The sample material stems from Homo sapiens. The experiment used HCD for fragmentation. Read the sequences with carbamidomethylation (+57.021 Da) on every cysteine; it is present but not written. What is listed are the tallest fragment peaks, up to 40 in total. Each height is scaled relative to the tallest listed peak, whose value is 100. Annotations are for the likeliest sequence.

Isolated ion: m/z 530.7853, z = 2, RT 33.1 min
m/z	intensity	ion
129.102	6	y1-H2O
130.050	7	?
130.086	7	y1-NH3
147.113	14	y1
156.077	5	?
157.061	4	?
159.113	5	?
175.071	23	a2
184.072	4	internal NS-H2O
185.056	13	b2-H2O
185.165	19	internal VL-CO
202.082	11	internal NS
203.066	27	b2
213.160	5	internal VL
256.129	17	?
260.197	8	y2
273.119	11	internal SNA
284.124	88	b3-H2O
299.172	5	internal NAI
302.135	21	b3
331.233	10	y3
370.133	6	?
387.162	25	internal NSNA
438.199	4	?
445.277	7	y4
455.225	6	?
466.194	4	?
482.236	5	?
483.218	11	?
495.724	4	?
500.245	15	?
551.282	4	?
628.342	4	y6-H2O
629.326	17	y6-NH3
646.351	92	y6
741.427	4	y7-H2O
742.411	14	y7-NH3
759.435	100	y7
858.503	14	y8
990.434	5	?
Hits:
  N[+0.9840]SVLNSNAIK (99%)
Mods: deamidation on N1 | Monoisotopic mass: 1059.5560 Da | Error: +0.0 ppm | Explained intensity: 84% | Bonds covered: 7 of 9 | Observed mass: 1059.556 Da | Order not shown by the fragments: N1-S2, N5-S6